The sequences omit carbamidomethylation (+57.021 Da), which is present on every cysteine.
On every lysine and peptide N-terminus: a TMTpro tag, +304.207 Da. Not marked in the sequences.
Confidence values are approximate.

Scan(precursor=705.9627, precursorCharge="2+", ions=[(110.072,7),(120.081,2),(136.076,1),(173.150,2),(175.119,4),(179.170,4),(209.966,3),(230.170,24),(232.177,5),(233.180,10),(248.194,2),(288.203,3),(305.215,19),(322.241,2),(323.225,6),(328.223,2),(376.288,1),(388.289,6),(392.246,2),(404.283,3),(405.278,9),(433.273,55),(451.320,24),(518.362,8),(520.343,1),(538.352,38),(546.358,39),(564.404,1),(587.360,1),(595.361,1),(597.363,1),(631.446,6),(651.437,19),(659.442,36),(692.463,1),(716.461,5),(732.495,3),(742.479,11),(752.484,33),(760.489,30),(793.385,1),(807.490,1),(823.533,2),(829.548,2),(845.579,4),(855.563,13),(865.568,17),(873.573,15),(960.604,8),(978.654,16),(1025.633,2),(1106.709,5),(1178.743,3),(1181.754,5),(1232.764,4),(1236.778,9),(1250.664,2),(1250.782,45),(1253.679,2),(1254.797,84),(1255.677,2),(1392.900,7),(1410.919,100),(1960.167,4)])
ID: QLLTISK (confidence 99%)
Mods: only the fixed ones; Monoisotopic mass: 1409.9103 Da; Precursor mass error: +0.4 ppm; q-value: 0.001; Source protein: non-specific serine/threonine protein kinase (SPEG, A0A9F5IYB1); Order taken from the database: none
Matched peaks:
p	1410.919
b1	433.273
b2	546.358
y2	538.352
b3	659.442
y4	752.484
b4	760.489
y1	451.320
y3	651.437
tag ion	305.215
y5	865.568
y6	978.654
b5	873.573
b5-H2O	855.563
b4-H2O	742.479
a1	405.278
b6	960.604
a2	518.362
a3	631.446
a5	845.579
a4	732.495
int. LLT	328.223
y2-H2O	520.343

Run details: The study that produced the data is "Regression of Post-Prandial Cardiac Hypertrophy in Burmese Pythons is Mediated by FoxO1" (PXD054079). Sample organism: Python bivittatus. Sample conditions: material: heart ventricle tissue; mixed: pooled feeding timepoints (TMT multiplex). Enzyme used for proteolysis: trypsin. Source instrument: Q Exactive HF-X. Charge deconvolution was applied to those fragments whose charge was readable.